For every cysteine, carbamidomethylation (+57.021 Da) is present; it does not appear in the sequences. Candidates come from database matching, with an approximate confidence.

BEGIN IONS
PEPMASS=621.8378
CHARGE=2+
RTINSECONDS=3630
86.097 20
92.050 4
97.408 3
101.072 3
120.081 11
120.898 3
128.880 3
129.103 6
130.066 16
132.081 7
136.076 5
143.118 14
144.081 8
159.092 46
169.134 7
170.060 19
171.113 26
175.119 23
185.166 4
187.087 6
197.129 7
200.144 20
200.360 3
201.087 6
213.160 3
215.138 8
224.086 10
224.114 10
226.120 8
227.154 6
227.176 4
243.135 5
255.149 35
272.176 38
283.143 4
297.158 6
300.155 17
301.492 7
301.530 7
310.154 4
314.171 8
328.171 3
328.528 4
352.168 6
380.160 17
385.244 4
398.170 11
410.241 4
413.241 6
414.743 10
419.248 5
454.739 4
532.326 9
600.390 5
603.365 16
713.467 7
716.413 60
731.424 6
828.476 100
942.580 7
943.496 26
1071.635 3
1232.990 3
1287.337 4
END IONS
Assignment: WLDPQALMIR
Confidence: 99%
PTMs: none
Monoisotopic mass: 1241.6591 Da
Precursor mass error: +1.6 ppm
Intensity explained: 40%
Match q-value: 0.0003
Organism: Streptomyces peucetius
Order not fixed by the main ion series: W1-L2, M8-I9
What each peak is: immonium L/I = 86.097 | immonium Q = 101.072 | immonium W = 159.092 | y1+ = 175.119 | a2+ = 272.176 | internal PQA = 297.158 | internal PQAL = 410.241 | y7++ = 414.743 | y3+ = 419.248 | y4+ = 532.326 | y5+ = 603.365 | y6+ = 731.424 | y7+ = 828.476 | y8+ = 943.496
Looks chimeric with: VAELLPVMTLR (2+, m/z 621.37): b2+ = 171.113 | b3+ = 300.155 | b4+ = 413.241 | y6+ = 716.413 | y8+ = 942.580

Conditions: Taxon: Streptomyces peucetius subsp. caesius. Digestion enzyme: trypsin. Instrument: Q Exactive HF; fragmentation: HCD.